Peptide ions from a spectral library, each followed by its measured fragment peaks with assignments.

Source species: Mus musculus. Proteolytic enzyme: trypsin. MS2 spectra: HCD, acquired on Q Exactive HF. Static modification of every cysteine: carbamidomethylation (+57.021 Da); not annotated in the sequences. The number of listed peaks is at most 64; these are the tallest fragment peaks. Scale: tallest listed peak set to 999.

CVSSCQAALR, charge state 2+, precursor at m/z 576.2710
110.072 79
115.033 16
115.087 18
116.017 30
128.053 17
129.103 130
130.087 23
133.043 187 a1
136.076 32
141.102 135
144.012 22
147.113 43
158.093 49 y1-NH3
161.038 87
169.097 41
170.064 30
175.119 260 y1
178.065 21
187.090 143
187.144 21
210.250 21
214.101 63
215.085 253
232.112 999 a2
239.114 17
248.070 21 SC internal
255.145 56
260.107 123 b2
271.176 28 y2-NH3
272.172 100
288.203 40 y2
289.097 29 CQ internal
303.307 23
317.091 18
320.173 22
329.128 22 b3-H2O
330.112 31
347.139 43 b3
348.167 26
350.070 23
354.967 19
355.070 29
359.240 63 y3
360.134 27 CQA internal
430.278 87 y4
447.164 16 SCQA internal
488.247 18
534.198 31
541.310 28 y5-NH3
558.306 24
558.336 79 y5
587.223 19
605.234 22
617.289 17
618.292 25
718.323 16
718.367 82 y6
801.422 16
805.399 161 y7
862.418 18
874.421 43 y8-H2O
875.412 30 y8-NH3
892.432 852 y8
991.500 29 y9
Conf.: firm